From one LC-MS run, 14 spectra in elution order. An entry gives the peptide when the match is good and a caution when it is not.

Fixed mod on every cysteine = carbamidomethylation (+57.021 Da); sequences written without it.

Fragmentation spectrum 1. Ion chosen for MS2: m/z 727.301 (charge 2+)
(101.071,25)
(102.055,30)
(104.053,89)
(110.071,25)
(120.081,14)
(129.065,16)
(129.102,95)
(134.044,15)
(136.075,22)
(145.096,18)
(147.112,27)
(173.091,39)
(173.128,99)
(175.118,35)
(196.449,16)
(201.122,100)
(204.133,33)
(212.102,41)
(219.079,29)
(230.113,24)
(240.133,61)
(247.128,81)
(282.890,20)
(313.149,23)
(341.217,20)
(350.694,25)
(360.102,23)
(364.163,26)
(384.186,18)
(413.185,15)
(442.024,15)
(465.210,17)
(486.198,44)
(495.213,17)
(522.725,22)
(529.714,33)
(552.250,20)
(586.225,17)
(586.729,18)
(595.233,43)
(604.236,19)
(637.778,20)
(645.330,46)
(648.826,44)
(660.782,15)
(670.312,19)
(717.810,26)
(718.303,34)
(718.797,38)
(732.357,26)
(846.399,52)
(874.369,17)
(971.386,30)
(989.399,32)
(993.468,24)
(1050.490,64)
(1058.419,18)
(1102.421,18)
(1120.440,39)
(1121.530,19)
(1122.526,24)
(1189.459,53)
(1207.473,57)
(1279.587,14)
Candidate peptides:
1) EKKEDDEDMSLD: high, 90%
Assignments:
y1 134.044
y2 247.128
b7 874.369
b8 989.399
b9 1120.440
b10 1207.473
b10++ 604.236
b11++ 660.782
b2-H2O 240.133
b6-H2O++ 364.163
b8-H2O 971.386
b8-H2O++ 486.198
b9-H2O 1102.421
b10-H2O 1189.459
b10-H2O++ 595.233
a1 102.055
int(EDD) 360.102
immonium M 104.053

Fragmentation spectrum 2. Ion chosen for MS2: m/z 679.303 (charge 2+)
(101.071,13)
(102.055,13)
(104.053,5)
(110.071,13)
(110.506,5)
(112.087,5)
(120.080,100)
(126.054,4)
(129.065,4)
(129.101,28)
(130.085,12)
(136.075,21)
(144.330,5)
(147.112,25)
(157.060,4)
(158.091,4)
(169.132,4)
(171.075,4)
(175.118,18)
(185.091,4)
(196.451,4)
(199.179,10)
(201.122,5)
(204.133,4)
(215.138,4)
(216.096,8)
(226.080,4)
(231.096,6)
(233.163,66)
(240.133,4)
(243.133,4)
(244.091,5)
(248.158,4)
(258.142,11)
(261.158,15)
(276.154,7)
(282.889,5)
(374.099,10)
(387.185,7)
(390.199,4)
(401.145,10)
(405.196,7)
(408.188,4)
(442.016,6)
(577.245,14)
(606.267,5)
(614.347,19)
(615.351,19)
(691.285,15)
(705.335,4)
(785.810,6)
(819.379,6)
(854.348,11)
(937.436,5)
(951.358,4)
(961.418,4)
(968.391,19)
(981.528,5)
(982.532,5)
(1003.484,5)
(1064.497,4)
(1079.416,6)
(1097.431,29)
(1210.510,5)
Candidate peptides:
1) FLENYNGDEEK: high, 90%
Assignments:
y1 147.112
y2 276.154
y3 405.196
y5 577.245
y6 691.285
y7 854.348
y8 968.391
y9 1097.431
y10 1210.510
b2 261.158
b3 390.199
y1-H2O 129.101
y1-NH3 130.085
y2-H2O 258.142
y3-H2O 387.185
y8-NH3 951.358
y9-H2O 1079.416
a2 233.163
int(LE-CO) 215.138
int(EN-CO) 216.096
int(EN-H2O) 226.080
int(LE) 243.133
int(EN) 244.091
immonium E 102.055
immonium F 120.080
immonium Y 136.075

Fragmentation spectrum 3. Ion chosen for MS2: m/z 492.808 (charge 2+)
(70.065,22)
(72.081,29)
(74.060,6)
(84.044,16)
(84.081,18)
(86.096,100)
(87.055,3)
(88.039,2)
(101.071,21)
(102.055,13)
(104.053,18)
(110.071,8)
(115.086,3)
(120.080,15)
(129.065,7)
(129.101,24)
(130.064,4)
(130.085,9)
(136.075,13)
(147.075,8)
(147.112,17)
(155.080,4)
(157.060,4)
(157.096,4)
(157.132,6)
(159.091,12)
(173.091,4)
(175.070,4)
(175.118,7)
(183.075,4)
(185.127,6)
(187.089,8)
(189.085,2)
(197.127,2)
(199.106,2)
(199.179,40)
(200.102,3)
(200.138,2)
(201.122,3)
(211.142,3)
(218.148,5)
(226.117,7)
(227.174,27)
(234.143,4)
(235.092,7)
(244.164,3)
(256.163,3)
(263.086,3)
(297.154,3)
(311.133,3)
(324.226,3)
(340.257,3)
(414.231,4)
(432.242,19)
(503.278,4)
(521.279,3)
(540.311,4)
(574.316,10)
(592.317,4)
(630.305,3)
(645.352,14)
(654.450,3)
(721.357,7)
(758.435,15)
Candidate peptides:
1) ILLAAAPTSK: high, 95%
Assignments:
y1 147.112
y2 234.143
y4 432.242
y5 503.278
y6 574.316
y7 645.352
y8 758.435
b2 227.174
b3 340.257
y1-H2O 129.101
y1-NH3 130.085
y4-H2O 414.231
a2 199.179
int(LA-CO) 157.132
int(LA) 185.127
int(TS) 189.085
int(PT) 199.106
int(LAA) 256.163
immonium P 70.065
immonium T 74.060
immonium K-NH3 84.081
immonium L/I 86.096

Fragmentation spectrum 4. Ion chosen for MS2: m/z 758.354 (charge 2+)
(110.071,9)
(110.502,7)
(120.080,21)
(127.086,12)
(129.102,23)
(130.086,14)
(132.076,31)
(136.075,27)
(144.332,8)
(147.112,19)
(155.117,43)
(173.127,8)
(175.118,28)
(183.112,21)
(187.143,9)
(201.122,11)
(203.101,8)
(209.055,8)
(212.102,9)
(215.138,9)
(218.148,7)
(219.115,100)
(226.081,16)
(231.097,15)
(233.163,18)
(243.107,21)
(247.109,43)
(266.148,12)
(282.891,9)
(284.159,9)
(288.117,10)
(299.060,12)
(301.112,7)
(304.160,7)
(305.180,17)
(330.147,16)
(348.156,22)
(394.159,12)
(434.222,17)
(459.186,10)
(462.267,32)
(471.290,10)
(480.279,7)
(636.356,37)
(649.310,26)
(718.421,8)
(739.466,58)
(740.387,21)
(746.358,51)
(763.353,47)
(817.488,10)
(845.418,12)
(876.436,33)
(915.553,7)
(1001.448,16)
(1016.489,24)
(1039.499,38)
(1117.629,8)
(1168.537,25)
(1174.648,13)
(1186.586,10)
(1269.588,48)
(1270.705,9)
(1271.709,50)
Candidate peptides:
1) M[Oxidation]VTEYLNSQESAK: very high, 99%
Assignments:
y1 147.112
y2 218.148
y3 305.180
y4 434.222
y6 649.310
y7 763.353
y8 876.436
y9 1039.499
y10 1168.537
y11 1269.588
b2 247.109
b3 348.156
y1-H2O 129.102
y1-NH3 130.086
y2-NH3 201.122
b2-CH4SO 183.112
b3-CH4SO 284.159
b3-H2O 330.147
b4-H2O 459.186
a2 219.115
int(ESA) 288.117
int(TEY) 394.159
immonium Y 136.075

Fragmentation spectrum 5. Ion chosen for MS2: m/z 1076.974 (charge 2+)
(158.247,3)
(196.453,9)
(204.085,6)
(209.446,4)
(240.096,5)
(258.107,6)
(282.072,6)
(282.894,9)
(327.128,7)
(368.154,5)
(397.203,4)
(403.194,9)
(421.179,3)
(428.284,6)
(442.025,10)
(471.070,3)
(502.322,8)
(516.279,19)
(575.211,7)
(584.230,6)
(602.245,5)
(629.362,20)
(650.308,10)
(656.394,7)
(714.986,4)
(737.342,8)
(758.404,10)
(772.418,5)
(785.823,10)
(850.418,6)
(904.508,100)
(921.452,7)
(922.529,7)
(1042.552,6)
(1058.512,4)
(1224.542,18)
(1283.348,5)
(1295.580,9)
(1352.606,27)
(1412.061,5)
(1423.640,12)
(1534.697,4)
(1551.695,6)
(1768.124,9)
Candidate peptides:
1) ESQQEQAGAGMDALSSAETSR: high, 85%
Assignments:
y6 650.308
y7 737.342
y8 850.418
y9 921.452
y12 1224.542
y13 1295.580
y14 1352.606
y15 1423.640
y16 1551.695
b5 602.245
y16-NH3 1534.697
b3-H2O 327.128
b5-H2O 584.230

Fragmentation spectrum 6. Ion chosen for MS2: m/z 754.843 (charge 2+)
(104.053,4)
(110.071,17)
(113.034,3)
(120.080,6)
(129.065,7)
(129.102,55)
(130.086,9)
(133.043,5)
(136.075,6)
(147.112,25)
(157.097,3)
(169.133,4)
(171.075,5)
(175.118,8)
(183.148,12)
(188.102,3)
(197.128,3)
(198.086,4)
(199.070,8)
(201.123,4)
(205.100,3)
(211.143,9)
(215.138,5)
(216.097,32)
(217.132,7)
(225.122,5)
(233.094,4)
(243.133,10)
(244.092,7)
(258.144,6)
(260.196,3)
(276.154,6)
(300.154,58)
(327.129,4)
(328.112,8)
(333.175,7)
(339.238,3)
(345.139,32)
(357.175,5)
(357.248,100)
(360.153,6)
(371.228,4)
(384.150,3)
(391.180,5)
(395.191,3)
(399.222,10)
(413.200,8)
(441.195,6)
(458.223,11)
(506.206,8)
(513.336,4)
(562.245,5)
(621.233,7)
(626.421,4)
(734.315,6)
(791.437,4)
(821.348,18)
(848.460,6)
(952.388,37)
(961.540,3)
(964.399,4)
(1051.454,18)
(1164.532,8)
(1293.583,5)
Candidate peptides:
1) TNELVMSLDDDEK: very high, 99%
Assignments:
y1 147.112
y2 276.154
y3 391.180
y4 506.206
y5 621.233
y6 734.315
y7 821.348
y8 952.388
y9 1051.454
y10 1164.532
y11 1293.583
b2 216.097
b3 345.139
b4 458.223
y1-H2O 129.102
y1-NH3 130.086
y2-H2O 258.144
b2-H2O 198.086
b2-NH3 199.070
b3-H2O 327.129
b3-NH3 328.112
b4-NH3 441.195
a2 188.102
int(NEL) 357.175
immonium M 104.053

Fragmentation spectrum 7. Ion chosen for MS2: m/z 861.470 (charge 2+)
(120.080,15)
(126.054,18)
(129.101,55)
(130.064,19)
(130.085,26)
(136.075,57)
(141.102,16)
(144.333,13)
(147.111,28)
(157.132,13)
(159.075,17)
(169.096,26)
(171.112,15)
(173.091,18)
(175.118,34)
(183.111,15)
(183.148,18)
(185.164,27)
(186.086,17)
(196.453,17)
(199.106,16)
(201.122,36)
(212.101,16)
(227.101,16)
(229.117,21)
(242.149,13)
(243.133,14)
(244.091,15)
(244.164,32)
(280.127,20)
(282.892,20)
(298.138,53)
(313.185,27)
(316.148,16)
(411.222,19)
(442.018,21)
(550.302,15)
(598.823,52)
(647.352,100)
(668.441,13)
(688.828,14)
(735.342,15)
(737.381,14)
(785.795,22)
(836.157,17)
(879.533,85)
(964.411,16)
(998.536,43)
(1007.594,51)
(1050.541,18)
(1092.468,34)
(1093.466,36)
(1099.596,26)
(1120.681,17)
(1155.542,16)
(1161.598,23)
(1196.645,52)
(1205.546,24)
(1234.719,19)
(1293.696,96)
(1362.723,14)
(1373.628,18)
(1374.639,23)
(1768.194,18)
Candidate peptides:
1) EVSLPPPTEVSLTQPK: high, 90%
Assignments:
y1 147.111
y2 244.164
y10 1099.596
y10++ 550.302
y11 1196.645
y11++ 598.823
y12 1293.696
y12++ 647.352
b2 229.117
b3 316.148
y1-H2O 129.101
y1-NH3 130.085
b3-H2O 298.138
b4-H2O 411.222
a2 201.122
Probably mixed in: MTNPAIQNDFSYYR [z=2] - y1 175.118, y5 735.342, y7 964.411, y8 1092.468, y9 1205.546

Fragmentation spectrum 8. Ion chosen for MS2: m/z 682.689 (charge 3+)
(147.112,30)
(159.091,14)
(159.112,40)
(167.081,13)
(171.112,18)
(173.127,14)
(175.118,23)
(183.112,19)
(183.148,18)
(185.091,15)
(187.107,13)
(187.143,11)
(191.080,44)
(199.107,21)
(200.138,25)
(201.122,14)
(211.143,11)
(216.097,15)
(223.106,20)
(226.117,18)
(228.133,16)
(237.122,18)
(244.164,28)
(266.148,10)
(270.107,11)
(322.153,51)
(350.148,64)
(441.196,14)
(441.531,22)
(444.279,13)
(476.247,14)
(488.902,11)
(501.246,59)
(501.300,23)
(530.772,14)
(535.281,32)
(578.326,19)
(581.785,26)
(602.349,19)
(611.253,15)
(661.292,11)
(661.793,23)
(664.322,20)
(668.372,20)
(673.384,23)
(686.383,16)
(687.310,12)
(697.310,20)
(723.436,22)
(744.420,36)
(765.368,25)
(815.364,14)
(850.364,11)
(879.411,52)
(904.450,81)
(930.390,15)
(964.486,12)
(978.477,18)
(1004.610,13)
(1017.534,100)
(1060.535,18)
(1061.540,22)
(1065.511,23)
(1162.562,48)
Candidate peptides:
1) QVFTPLPTPSVNTESSVSR: very high, 99%
Assignments:
y1 175.118
y5 535.281
y6 664.322
y7 765.368
y8 879.411
y9 978.477
y10 1065.511
y11 1162.562
y11++ 581.785
b2 228.133
b4 476.247
b6 686.383
b6-H2O 668.372
a2 200.138

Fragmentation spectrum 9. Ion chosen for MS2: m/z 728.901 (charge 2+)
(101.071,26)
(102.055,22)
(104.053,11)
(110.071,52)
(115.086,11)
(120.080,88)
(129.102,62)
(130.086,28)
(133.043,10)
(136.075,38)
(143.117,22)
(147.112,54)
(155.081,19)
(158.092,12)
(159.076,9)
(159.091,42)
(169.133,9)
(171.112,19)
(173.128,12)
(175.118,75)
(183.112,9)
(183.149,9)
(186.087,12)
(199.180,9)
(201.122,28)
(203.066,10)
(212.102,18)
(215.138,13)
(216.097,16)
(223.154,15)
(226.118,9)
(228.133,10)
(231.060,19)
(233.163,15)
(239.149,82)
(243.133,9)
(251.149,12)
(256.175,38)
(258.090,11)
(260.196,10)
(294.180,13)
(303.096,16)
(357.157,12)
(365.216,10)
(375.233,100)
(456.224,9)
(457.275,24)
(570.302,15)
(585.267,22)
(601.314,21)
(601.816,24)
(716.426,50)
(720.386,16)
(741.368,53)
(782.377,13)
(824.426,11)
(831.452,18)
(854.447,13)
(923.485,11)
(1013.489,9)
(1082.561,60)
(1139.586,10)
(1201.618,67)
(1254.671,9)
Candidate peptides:
1) VRPCIDLIDSLR: very high, 99%
Assignments:
y1 175.118
y3 375.233
y6 716.426
y7 831.452
y10 1201.618
y10++ 601.314
b2 256.175
b6 741.368
b7 854.447
b9 1082.561
y1-NH3 158.092
b2-NH3 239.149
parent-NH3++ 720.386
immonium C(cam) 133.043
y10++ isotope 601.816

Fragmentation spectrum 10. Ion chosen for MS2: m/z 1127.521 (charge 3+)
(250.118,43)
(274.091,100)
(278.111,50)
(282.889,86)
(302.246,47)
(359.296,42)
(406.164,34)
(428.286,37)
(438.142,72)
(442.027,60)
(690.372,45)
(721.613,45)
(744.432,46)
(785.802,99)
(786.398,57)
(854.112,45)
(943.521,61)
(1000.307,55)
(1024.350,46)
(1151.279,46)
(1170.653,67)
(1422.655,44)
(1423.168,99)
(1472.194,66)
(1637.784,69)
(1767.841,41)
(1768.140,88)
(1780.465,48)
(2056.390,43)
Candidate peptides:
1) NYCVSCQELDSDVDKDNPALNAQAALSQVR: low, 60%
Assignments:
y7 744.432
y9 943.521
y11 1170.653
y26++ 1422.655
y27++ 1472.194
b2 278.111
b3 438.142
b8-NH3 1024.350
a2 250.118
y26++ isotope 1423.168

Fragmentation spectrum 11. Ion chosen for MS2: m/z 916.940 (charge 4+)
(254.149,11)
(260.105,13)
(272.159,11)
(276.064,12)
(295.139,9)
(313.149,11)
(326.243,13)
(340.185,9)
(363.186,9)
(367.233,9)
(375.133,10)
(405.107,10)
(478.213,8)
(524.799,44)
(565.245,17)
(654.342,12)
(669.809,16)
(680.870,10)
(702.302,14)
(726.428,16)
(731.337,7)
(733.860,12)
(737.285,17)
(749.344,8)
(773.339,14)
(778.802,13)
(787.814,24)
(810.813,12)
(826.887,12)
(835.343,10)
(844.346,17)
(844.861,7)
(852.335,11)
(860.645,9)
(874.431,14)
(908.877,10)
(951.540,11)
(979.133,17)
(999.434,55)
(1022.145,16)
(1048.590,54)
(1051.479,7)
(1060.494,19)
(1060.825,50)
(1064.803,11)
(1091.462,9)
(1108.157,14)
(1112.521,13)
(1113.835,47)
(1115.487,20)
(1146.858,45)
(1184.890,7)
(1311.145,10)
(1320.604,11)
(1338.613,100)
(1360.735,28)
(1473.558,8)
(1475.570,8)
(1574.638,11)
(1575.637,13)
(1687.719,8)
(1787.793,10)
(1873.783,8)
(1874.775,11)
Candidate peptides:
1) LLVCDEGEEPERMLEVLGEKPELPEAHSDDTK: high, 90%
Assignments:
y3 363.186
y4 478.213
y5 565.245
y6 702.302
y7 773.339
y9 999.434
y10 1112.521
y12 1338.613
y12++ 669.809
y13++ 733.860
y15++ 826.887
y26+++ 979.133
y27+++ 1022.145
y28+++ 1060.494
y29+++ 1113.835
y30+++ 1146.858
b3 326.243
y12-H2O 1320.604
y16-H2O++ 874.431
int(VC) 260.105
int(CD) 276.064
int(PEL) 340.185
int(VCD) 375.133
int(CDE) 405.107
y28+++ isotope 1060.825

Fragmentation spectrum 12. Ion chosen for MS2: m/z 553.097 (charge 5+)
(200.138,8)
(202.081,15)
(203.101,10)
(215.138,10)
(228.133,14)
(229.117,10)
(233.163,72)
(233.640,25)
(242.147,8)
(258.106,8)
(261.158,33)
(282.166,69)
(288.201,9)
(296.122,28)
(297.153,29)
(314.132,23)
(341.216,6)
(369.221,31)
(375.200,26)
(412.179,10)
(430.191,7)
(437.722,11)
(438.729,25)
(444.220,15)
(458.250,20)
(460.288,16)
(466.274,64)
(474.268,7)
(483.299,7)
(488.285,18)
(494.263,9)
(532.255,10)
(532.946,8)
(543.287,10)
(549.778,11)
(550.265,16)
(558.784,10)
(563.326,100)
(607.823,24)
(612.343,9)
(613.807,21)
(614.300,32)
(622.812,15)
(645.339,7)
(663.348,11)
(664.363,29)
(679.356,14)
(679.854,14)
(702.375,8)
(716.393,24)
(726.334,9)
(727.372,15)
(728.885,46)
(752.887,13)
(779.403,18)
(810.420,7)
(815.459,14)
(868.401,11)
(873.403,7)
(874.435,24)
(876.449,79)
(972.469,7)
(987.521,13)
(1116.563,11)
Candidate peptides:
1) FIGGIIDVVSNIDPAQFVPSEPPPPR: high, 90%
Assignments:
y3 369.221
y4 466.274
y4++ 233.640
y5 563.326
y5++ 282.166
y7 779.403
y8 876.449
y8++ 438.729
b2 261.158
b4 375.200
b5 488.285
b7 716.393
b8 815.459
a2 233.163
a5 460.288
int(NI-CO) 200.138
int(SN) 202.081
int(NI) 228.133
int(ID) 229.117
int(PSE-H2O) 296.122
int(PAQ) 297.153
int(PSE) 314.132
int(IGGI) 341.216
int(DPAQ) 412.179
int(SNID) 430.191
int(PAQF) 444.220
int(PAQFV) 543.287

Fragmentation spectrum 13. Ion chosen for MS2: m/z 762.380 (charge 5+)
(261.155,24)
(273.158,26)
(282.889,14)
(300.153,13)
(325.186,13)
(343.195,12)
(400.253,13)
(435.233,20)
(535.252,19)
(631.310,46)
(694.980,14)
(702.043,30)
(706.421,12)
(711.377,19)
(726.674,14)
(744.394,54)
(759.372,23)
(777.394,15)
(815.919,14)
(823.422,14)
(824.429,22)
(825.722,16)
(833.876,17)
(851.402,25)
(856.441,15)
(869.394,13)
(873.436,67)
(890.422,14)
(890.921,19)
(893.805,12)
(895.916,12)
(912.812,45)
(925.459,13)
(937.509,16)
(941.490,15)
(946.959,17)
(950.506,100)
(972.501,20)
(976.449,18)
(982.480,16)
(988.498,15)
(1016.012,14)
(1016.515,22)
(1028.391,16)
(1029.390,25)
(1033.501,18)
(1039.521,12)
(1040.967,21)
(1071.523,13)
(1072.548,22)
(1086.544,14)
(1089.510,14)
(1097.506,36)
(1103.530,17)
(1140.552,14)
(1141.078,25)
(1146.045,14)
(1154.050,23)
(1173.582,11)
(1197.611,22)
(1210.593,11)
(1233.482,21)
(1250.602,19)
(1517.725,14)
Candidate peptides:
1) AGNTALYWGCHGGHRDVVELLLSQSNVELNQQNK: high, 90%
Assignments:
y2 261.155
y5 631.310
y6 744.394
y7 873.436
y8 972.501
y9 1086.544
y10 1173.582
b18++ 976.449
b19++ 1040.967
b20++ 1097.506
b21++ 1154.050
b22++ 1210.593
b31+++ 1140.552

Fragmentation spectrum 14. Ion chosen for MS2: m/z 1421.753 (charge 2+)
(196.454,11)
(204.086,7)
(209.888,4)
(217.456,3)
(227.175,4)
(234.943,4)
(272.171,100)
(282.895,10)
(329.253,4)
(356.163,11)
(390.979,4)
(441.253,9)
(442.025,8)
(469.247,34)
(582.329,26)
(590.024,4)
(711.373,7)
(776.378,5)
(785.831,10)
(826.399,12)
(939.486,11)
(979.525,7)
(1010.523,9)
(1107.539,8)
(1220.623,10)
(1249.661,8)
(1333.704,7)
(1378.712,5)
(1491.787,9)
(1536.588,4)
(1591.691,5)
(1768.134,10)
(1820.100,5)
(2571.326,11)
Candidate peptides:
1) [Gln->pyro-Glu]-QMLLLEDIADLLLEAQAATGHIIDPR: high, 90%
Assignments:
y2 272.171
y9 979.525
y12 1249.661
y13 1378.712
y14 1491.787
b3 356.163
b4 469.247
b5 582.329
b6 711.373
b7 826.399
b8 939.486
b9 1010.523
b24 2571.326
b10-H2O 1107.539
b11-H2O 1220.623
b12-H2O 1333.704
a4 441.253
int(LL) 227.175

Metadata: The analysed material came from Sparus aurata. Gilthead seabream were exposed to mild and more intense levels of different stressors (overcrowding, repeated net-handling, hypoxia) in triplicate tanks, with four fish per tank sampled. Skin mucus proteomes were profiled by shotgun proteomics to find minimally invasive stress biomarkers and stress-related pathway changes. Digest: trypsin. Run on Q Exactive.